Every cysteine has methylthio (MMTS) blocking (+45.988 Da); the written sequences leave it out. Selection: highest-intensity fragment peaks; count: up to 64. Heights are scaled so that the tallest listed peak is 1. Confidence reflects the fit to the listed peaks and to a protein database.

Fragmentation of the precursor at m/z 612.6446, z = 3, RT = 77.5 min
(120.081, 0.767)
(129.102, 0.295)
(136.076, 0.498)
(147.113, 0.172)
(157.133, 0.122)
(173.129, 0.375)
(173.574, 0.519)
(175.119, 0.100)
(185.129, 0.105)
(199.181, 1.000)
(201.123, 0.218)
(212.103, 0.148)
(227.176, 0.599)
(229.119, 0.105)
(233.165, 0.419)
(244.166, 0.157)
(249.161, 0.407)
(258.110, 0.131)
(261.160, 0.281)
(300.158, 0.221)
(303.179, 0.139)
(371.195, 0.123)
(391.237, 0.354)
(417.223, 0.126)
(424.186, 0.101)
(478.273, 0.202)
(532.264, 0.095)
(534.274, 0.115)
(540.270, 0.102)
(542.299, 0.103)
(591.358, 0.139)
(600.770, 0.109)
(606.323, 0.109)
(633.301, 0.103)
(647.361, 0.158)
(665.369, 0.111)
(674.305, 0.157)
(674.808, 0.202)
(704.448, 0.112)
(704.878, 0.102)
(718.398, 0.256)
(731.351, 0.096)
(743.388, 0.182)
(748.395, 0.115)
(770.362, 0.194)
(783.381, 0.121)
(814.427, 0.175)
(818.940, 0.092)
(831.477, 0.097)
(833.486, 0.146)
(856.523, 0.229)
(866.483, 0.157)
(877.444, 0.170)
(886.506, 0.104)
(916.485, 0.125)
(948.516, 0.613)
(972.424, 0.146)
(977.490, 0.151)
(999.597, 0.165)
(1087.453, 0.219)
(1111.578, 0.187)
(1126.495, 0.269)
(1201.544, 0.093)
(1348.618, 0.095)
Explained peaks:
* 147.113 = y1
* 244.166 = y2
* 606.323 = y5
* 743.388 = y6
* 814.427 = y7
* 977.490 = y8
* 1126.495 = y9
* 227.176 = b2
* 129.102 = y1-H2O
* 199.181 = a2
* 258.110 = int. ADA
* 300.158 = int. LAD
* 371.195 = int. LADA
* 120.081 = imm F
* 136.076 = imm Y
Candidate: LILADALCYAHTFNPK - secure
Mods: only the fixed ones | Chemical formula: C84H130N20O22S2 | Error: +0.5 ppm | Explained intensity: 36% | Taxon: Mus musculus | Order taken from the database: L3-L7, T12-N14

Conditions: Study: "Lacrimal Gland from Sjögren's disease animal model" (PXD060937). Sampled organism(s): Mus musculus. Sample conditions: material: lacrimal gland; strain: NOR/LtJ (NOD-derived); health: Sjögren's disease model (dry eye); time: 38 weeks of age; extract: urea lysate, S-Trap tryptic digest. The sample was digested using trypsin. Instrument: Orbitrap Fusion ETD; fragmentation: HCD.